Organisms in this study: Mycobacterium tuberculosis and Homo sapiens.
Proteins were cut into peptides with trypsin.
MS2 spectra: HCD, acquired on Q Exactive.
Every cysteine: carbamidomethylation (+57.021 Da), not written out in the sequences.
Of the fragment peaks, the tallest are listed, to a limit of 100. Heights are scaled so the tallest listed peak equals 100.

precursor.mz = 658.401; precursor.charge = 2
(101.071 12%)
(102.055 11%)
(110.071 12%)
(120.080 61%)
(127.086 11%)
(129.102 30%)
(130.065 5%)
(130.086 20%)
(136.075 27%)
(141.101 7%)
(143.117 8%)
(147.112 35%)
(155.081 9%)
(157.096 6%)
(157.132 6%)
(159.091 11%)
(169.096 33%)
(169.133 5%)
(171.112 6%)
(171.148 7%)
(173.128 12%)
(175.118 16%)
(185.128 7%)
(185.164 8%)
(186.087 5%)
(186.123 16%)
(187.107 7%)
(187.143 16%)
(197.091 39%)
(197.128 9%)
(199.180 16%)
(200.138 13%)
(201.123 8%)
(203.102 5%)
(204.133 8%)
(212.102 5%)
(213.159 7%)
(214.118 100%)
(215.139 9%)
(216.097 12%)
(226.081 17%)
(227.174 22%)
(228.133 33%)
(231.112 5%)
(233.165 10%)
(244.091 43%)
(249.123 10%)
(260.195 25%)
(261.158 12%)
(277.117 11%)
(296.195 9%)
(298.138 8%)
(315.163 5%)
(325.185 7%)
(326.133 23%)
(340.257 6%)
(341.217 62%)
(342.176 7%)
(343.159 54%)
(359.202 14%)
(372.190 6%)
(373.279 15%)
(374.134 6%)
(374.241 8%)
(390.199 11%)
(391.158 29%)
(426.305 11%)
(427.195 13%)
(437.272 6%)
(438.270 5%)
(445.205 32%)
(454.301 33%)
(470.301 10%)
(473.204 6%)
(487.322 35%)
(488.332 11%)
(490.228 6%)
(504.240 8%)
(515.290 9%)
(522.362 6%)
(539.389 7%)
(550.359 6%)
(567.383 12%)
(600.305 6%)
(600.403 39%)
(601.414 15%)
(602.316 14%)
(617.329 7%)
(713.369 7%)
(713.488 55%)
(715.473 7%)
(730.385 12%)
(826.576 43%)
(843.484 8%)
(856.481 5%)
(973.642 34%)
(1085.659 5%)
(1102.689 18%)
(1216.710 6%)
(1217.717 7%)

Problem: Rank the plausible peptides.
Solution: VNEFILLNLLK
Certainty: 99%

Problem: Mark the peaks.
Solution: 147.112 = y1, 260.195 = y2, 373.279 = y3, 487.322 = y4, 600.403 = y5, 713.488 = y6, 826.576 = y7, 973.642 = y8, 1102.689 = y9, 214.118 = b2, 343.159 = b3, 490.228 = b4, 129.102 = y1-H2O, 130.086 = y1-NH3, 470.301 = y4-NH3, 1085.659 = y9-NH3, 197.091 = b2-NH3, 326.133 = b3-NH3, 473.204 = b4-NH3, 186.123 = a2, 315.163 = a3, 199.180 = internal-IL-CO, 200.138 = internal-LN-CO, 216.097 = internal-NE-CO, 226.081 = internal-NE-H2O, 227.174 = internal-IL, 228.133 = internal-LN, 233.165 = internal-FI-CO, 244.091 = internal-NE, 249.123 = internal-EF-CO, 261.158 = internal-FI, 277.117 = internal-EF, 340.257 = internal-ILL, 341.217 = internal-LLN, 372.190 = internal-EFI-H2O, 374.241 = internal-FIL, 390.199 = internal-EFI, 391.158 = internal-NEF, 454.301 = internal-ILLN, 504.240 = internal-NEFI, 102.055 = immonium E, 120.080 = immonium F